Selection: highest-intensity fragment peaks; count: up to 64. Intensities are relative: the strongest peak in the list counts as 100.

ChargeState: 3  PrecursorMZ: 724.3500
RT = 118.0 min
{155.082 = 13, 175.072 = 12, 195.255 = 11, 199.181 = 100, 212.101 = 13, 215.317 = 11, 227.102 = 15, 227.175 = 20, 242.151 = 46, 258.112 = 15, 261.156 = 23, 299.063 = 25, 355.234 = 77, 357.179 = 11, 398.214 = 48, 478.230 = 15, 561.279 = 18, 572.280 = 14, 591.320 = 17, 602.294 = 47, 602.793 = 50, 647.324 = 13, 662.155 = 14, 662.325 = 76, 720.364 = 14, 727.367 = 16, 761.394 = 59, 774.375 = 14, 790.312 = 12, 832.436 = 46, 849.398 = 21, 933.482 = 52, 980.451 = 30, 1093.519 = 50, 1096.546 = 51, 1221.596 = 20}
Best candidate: SSGPEFLQ(+0.98)EVYTAVTYHNK, probability 55%; or SSGPEFLQEVYTAVTYHNK isolated at M+1, probability 40%
Neutral mass: 2170.028 Da
Ions assigned for the first candidate:
  261.156 y2
  398.214 y3
  561.279 y4
  662.325 y5
  761.394 y6
  832.436 y7
  933.482 y8
  1096.546 y9
  647.324 y16+++
  175.072 b2

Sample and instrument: The analysed material came from Homo sapiens. The sample: strain: UT-7; material: cultured cells; fraction: SCX fraction 4; method: Q Exactive, label-free. Proteolysis was carried out with trypsin. Fragmentation = HCD.